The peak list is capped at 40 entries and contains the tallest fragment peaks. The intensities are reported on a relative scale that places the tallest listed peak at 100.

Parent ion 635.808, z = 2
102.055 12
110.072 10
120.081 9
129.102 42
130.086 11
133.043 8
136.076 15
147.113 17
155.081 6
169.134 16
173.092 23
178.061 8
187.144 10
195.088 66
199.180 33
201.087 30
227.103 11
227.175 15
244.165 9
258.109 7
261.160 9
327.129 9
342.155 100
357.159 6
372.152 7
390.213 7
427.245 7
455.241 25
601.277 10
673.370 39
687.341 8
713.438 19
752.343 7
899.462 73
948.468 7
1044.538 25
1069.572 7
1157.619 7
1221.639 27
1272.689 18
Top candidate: AEGNPEPSVGWK, probability 99%
Modifications: none
Elemental formula: C56H83N15O19
Matched intensity: 35%
Cleavages seen: 6 of 11
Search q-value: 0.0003
From protein: Ig-like domain-containing protein (NEMVEDRAFT_v1g6574, A7T5N3)
Location: 24-35
Protein's organism: Nematostella vectensis
Precursor neutral mass: 1269.601 Da
Order not fixed by the main ion series: A1-E2, P5-E6, P7-V9, G10-W11
What each peak is: y1 147.113, y3 390.213, y6 673.370, y8 899.462, b2 201.087, b3 258.109, b4 372.152, y1-H2O 129.102, y1-NH3 130.086, a2 173.092, imm. E 102.055

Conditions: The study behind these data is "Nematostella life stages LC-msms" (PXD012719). The sample was sourced from Nematostella vectensis. Digestion: trypsin. The instrument in this experiment was Q Exactive. Fragments with a clear isotope pattern were recalculated as singly charged ions.